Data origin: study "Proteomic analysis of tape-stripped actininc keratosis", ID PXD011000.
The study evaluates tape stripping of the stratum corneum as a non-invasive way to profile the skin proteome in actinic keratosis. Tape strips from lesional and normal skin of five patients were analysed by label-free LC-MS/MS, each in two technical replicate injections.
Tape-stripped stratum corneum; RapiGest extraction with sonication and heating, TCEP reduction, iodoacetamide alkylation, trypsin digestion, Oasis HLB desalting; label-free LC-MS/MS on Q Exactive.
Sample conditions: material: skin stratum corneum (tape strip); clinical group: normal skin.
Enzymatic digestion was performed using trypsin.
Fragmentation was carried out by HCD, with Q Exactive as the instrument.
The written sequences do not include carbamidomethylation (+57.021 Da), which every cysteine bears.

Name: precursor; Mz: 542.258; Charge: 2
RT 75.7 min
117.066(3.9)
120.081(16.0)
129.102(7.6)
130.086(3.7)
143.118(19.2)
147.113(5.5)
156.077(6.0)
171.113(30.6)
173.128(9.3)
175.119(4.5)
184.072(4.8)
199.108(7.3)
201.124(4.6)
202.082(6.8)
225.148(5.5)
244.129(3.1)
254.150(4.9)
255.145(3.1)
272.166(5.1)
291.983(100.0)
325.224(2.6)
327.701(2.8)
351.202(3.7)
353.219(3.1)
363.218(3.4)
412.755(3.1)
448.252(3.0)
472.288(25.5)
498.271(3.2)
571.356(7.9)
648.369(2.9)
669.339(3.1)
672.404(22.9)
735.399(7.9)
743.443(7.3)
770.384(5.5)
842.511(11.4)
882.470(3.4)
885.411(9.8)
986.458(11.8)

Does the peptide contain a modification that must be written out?
No.

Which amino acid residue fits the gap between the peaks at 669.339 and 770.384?
The distance between the peaks is 101.045, which fits the residue mass of threonine (T), 101.048.

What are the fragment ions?
y1 147.113
y3 351.202
y4 498.271
y6 669.339
y7 770.384
y8 885.411
y9 986.458
b2 199.108
y1-H2O 129.102
y1-NH3 130.086
a2 171.113
imm(F) 120.081

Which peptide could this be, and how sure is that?
PTDTGNFGFK 0.99